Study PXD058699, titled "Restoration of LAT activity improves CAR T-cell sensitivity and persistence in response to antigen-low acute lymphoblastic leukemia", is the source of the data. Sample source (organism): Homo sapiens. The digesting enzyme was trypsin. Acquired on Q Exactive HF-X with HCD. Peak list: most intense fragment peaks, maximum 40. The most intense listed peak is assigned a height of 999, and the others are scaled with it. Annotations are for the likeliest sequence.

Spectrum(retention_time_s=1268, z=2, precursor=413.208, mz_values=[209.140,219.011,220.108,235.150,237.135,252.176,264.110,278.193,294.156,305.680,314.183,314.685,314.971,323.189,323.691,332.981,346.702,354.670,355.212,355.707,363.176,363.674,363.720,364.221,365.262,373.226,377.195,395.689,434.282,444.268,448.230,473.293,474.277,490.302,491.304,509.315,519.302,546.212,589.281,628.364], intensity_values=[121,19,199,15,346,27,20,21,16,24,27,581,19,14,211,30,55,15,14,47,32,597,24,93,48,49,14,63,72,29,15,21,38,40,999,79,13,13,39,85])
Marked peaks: y5-H3PO4 = 491.304, y6++ = 363.674, y6-H3PO4++ = 314.685, b2 = 237.135, a2 = 209.140, p-H3PO4++ = 364.221, y6-H3PO4 = 628.364, y4-H3PO4 = 434.282, y3 = 365.262, y5 = 589.281, b4-H3PO4 = 363.176, y2 = 252.176, b3 = 294.156, y2-NH3 = 235.150, y6-H2O++ = 354.670
Peptide call: VHGS[+79.9663]LAR[+6.0201]
Posterior probability: 99%
Modifications: phosphorylation on S4 and a heavy SILAC label on R7 | Elemental formula: C25[13C]6H55N12O12P | Monoisotopic mass: 824.4001 Da | Share of listed intensity explained: 74% | Bonds covered: 5 of 6 | Protein match: Ubiquitin-like FUBI-ribosomal protein eS30 fusion protein (FAU, P62861) | Position in protein: 76-82 | Protein's organism: Homo sapiens | Order not fixed by the main ion series: A6-R7